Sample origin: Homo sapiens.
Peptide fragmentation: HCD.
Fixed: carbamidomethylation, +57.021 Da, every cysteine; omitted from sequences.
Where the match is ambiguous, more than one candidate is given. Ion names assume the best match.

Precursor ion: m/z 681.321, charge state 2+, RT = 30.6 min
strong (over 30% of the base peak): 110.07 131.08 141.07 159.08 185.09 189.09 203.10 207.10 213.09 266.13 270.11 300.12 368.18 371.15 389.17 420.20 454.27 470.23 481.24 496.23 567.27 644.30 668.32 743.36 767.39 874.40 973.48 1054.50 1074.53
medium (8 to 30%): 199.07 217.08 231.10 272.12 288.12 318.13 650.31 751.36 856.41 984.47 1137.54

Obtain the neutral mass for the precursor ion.
Result 1360.627 Da; calc: (m/z − 1.00728) × 2.

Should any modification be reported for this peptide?
No, none to report.

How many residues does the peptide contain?
13 residues.

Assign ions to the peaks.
{"207.10": "y2 +TS", "644.30": "y6", "743.36": "y7 +V", "874.40": "y8 +M", "973.48": "y9 +V", "1074.53": "y10 +T", "159.08": "b2 +AS", "288.12": "b3 +E", "389.17": "b4 +T", "1054.50": "b10", "189.09": "y2-H2O", "141.07": "b2-H2O", "270.11": "b3-H2O", "371.15": "b4-H2O", "470.23": "b5-H2O", "1137.54": "b11-H2O", "131.08": "a2", "185.09": "TT-H2O internal", "199.07": "SE-H2O internal", "203.10": "TT internal", "213.09": "ET-H2O internal", "217.08": "SE internal", "231.10": "ET internal", "266.13": "HQ internal", "300.12": "SET-H2O internal", "318.13": "SET internal", "368.18": "MVH internal", "496.23": "MVHQ internal", "110.07": "Imm-H"}

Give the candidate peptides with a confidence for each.
ASETVMVHQATTS, 99%

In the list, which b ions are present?
b2, b3, b4 and b10.